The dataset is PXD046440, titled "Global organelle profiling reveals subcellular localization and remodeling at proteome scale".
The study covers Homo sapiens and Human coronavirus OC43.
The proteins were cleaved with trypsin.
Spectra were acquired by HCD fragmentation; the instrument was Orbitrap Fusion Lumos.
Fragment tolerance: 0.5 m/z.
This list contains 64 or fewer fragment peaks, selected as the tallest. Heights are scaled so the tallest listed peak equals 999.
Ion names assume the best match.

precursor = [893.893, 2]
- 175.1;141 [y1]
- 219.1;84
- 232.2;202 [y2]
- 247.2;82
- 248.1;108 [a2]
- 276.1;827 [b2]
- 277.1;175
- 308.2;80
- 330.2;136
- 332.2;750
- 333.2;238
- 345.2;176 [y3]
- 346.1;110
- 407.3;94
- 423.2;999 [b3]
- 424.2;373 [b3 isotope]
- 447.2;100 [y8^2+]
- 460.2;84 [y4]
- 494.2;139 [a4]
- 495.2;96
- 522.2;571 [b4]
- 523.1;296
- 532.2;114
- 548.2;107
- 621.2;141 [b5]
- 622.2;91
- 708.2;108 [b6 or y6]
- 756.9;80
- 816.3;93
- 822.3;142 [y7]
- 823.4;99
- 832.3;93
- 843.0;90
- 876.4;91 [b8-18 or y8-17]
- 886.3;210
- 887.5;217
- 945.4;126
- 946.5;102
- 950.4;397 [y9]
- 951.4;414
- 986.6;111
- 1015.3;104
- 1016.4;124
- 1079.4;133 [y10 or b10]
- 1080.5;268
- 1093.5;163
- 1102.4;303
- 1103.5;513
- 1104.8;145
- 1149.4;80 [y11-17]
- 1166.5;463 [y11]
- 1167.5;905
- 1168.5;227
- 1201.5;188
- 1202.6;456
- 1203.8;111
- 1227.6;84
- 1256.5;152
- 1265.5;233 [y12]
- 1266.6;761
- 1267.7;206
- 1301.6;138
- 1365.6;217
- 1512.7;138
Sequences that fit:
#1 DC(cam)FVVSEGANTM(ox)DIGR | very strong
Calculated mass: 1785.7662 Da; Backbone bonds with an ion: 11 of 15; Neutral mass: 1785.771 Da; Residues the ladder does not order: D1-C2, S6-E7, N10-M12